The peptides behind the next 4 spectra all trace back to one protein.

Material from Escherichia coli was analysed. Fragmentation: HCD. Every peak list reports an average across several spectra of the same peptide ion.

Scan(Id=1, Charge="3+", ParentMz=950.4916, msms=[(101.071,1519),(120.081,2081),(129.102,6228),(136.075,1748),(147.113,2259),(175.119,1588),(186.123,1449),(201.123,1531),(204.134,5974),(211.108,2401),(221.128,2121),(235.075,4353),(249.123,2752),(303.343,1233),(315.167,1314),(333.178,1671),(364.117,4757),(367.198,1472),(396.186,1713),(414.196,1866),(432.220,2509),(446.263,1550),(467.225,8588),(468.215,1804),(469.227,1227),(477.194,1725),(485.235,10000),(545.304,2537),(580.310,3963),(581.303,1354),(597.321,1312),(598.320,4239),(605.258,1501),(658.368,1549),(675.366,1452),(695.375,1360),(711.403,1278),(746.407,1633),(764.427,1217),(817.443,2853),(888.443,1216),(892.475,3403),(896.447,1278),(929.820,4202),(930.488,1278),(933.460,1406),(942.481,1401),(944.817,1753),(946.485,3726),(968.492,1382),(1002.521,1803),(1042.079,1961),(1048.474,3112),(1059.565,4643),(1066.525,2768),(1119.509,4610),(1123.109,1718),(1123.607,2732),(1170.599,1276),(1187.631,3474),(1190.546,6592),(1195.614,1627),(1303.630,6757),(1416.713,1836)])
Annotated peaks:
* 147.113 = y1
* 204.134 = y2
* 333.178 = y3
* 446.263 = y4
* 675.366 = y6
* 746.407 = y7
* 817.443 = y8
* 946.485 = y9
* 1059.565 = y10
* 1187.631 = y11
* 658.368 = y12++
* 892.475 = y16++
* 1123.109 = y20++
* 235.075 = b2
* 364.117 = b3
* 605.258 = b5
* 1066.525 = b9
* 129.102 = y1-H2O
* 186.123 = y2-H2O
* 315.167 = y3-H2O
* 1170.599 = y11-NH3
* 468.215 = b8-H2O++
* 1002.521 = b9-CH4SO
* 944.817 = precursor-NH3+++
* 469.227 = int PELE
* 597.321 = int PELEK
* 101.071 = immonium Q
* 136.075 = immonium Y
* 1123.607 = y20++ isotope
Potential peptides:
* M(ox)SELQYGKIPELEKQLEAATQLEGK	confident

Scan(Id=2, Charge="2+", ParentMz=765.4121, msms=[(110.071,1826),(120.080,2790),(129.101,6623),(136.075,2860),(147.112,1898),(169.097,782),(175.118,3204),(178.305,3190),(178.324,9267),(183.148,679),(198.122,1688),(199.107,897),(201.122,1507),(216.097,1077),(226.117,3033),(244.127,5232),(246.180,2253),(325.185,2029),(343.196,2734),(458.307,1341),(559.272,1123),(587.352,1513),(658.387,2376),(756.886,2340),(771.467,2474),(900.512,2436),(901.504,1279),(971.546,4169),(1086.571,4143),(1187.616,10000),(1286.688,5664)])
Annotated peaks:
* 175.118 = y1
* 458.307 = y4
* 587.352 = y5
* 658.387 = y6
* 771.467 = y7
* 900.512 = y8
* 971.546 = y9
* 1086.571 = y10
* 1187.616 = y11
* 1286.688 = y12
* 244.127 = b2
* 343.196 = b3
* 559.272 = b5
* 226.117 = b2-H2O
* 325.185 = b3-H2O
* 756.886 = precursor-NH3++
* 201.122 = int VT
* 901.504 = y8 isotope
Potential peptides:
* N(deam)KVTDAEIAEVLAR	confident

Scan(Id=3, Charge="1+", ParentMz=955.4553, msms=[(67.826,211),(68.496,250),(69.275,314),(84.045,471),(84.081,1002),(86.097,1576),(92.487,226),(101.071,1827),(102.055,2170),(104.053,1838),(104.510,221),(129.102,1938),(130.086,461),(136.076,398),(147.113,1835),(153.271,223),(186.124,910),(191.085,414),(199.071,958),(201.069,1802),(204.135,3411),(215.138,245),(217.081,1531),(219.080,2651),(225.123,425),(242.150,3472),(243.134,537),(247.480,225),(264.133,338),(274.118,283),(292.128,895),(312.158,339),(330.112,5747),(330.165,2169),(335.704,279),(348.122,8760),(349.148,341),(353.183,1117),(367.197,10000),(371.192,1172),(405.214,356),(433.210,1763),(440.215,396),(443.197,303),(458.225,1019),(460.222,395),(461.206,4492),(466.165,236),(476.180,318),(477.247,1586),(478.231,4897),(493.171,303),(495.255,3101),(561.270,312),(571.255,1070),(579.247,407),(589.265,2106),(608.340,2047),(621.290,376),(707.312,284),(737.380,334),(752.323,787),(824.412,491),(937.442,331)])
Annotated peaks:
* 147.113 = y1
* 204.135 = y2
* 367.197 = y3
* 495.255 = y4
* 608.340 = y5
* 737.380 = y6
* 824.412 = y7
* 219.080 = b2
* 348.122 = b3
* 461.206 = b4
* 589.265 = b5
* 752.323 = b6
* 129.102 = y1-H2O
* 186.124 = y2-H2O
* 477.247 = y4-H2O
* 478.231 = y4-NH3
* 443.197 = b4-H2O
* 571.255 = b5-H2O
* 191.085 = a2
* 433.210 = a4
* 561.270 = a5
* 937.442 = precursor-H2O
* 199.071 = int SE-H2O
* 215.138 = int EL-CO
* 217.081 = int SE
* 225.123 = int EL-H2O
* 242.150 = int LQ
* 243.134 = int EL
* 264.133 = int QY-CO
* 292.128 = int QY
* 312.158 = int SEL-H2O
* 330.165 = int SEL
* 349.148 = int QYG
* 353.183 = int ELQ-H2O
* 371.192 = int ELQ
* 405.214 = int LQY
* 458.225 = int SELQ
* 84.045 = immonium E-H2O
* 84.081 = immonium K-NH3
* 86.097 = immonium L/I
* 101.071 = immonium Q
* 102.055 = immonium E
* 104.053 = immonium M
* 136.076 = immonium Y
Potential peptides:
* MSELQYGK	confident

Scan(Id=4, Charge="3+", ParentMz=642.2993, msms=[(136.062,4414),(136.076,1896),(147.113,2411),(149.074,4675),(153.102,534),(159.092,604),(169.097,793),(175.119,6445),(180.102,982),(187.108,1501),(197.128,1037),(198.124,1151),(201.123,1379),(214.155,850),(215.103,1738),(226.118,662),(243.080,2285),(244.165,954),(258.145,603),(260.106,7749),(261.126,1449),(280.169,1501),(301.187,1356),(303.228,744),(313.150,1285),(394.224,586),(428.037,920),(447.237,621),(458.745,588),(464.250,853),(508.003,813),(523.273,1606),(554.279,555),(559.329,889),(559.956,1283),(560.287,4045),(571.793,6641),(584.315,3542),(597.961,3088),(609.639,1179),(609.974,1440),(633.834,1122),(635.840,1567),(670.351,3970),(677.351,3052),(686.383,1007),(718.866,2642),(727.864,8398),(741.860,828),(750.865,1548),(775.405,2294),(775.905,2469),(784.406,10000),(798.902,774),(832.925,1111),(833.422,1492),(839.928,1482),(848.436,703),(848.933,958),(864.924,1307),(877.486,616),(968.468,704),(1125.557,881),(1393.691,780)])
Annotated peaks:
* 175.119 = y1
* 559.329 = y4
* 280.169 = y4++
* 394.224 = y6++
* 458.745 = y7++
* 571.793 = y9++
* 635.840 = y10++
* 260.106 = b2
* 1125.557 = y9-NH3
* 670.351 = y11-H3PO4++
* 727.864 = y12-H3PO4++
* 784.406 = y13-H3PO4++
* 848.436 = y14-H3PO4++
* 243.080 = b2-NH3
* 609.639 = precursor-H3PO4+++
* 609.974 = precursor-H3PO4+++ isotope
* 848.933 = y14-H3PO4++ isotope
Potential peptides:
* MQIDS(ph)KPEELDRLDR	confident

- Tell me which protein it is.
  Chaperone protein ClpB (clpB, P63284).

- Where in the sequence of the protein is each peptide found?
  MQIDSKPEELDRLDR (403-417), MSELQYGK (498-505), MSELQYGKIPELEKQLEAATQLEGK (498-522), NKVTDAEIAEVLAR (529-542).

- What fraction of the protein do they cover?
  Sequence coverage: 54/857 residues, 6%.